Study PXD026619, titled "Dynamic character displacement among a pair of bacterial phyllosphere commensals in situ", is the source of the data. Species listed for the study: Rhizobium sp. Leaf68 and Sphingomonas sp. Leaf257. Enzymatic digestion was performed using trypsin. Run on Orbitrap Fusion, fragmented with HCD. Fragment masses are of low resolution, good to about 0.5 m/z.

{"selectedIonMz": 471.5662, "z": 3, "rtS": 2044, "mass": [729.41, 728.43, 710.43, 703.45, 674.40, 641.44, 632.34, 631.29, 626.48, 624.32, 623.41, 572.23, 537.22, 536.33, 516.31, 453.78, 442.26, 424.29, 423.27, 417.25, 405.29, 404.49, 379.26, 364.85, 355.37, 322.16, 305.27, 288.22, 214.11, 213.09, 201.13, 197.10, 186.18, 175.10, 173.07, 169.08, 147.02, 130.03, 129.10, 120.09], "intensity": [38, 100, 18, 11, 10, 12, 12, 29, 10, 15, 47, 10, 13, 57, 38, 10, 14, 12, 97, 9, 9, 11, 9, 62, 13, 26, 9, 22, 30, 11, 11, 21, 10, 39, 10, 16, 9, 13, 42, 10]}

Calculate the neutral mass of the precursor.
1411.677 Da, from (m/z − 1.00728) × 3.

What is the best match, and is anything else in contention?
MKAEQDSSLTFR
ID confidence: secure

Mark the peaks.
120.09 F immonium; 175.10 y(1); 322.16 y(2); 423.27 y(3); 424.29 y(3) M+1; 442.26 b(4)-H2O; 536.33 y(4); 537.22 y(4) M+1; 623.41 y(5); 624.32 y(5) M+1; 641.44 y(11)++; 703.45 b(6); 710.43 y(6)

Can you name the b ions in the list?
b6.